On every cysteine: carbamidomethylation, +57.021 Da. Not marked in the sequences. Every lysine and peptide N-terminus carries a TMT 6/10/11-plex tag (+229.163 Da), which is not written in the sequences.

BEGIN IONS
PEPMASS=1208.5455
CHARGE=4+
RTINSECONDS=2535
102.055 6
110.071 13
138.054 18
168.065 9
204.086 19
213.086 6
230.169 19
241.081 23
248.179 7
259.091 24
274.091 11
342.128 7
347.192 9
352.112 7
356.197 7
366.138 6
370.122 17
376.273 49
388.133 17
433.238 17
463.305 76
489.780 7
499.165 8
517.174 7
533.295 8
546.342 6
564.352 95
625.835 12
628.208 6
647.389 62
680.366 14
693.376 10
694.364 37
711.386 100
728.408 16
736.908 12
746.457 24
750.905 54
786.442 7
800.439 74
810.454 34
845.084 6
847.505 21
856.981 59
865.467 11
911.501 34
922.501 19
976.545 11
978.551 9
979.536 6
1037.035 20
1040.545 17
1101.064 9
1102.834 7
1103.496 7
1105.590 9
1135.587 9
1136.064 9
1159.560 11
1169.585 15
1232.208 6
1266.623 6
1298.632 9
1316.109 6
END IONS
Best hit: TGSGPVHISGQHLVIMGGDQS[Phospho]FDEEEEEEEEEETVM[Oxidation]TSK - confident, 99%
Modifications: phosphorylation on S21 and oxidation on M36
Molecular formula: C193[13C]8H315N48[15N]2O81PS2
Theoretical neutral mass: 4830.1455 Da
Matched intensity: 84%
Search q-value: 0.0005
Taxon: Danio rerio
Measured neutral mass: 4830.153 Da
Interpreted peaks: 711.386 [y4+], 564.352 [y3+], 463.305 [y2+], 800.439 [b14++], 647.389 [y4-CH4SO+], 856.981 [b15++], 750.905 [b13++], 376.273 [y1+], 694.364 [b12++], 911.501 [y6+], 810.454 [y5+], 746.457 [y5-CH4SO+], 259.091 [internal EE], 241.081 [internal EE-H2O], 847.505 [y6-CH4SO+], 1037.035 [b19++], 922.501 [b16++], 230.169 [intact tag], 388.133 [internal EEE], 433.238 [b7++], 1040.545 [y7+], 370.122 [internal EEE-H2O], 728.408 [b6+], 1169.585 [y8+], 110.071 [imm(H)], 625.835 [b11++], 976.545 [y7-CH4SO+], 865.467 [b7+], 693.376 [y4-H2O+], 347.192 [y4-H2O++], 978.551 [b8+], 1101.064 [b20++], 1105.590 [y8-CH4SO+], 1298.632 [y9+], 533.295 [b9++], 489.780 [b8++], 356.197 [y4++], 517.174 [internal EEEE], 1266.623 [b23-H3PO4++], 546.342 [y3-H2O+], 102.055 [imm(E)]

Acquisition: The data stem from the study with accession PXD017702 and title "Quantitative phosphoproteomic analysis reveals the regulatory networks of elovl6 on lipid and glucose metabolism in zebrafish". The sample originates from Danio rerio. Sample conditions: material: liver; extract: IMAC phosphopeptide enrichment; tmt mix: wild type and elovl6 knockout livers. Protease: trypsin. Note that the data were acquired on Q Exactive Plus with HCD fragmentation.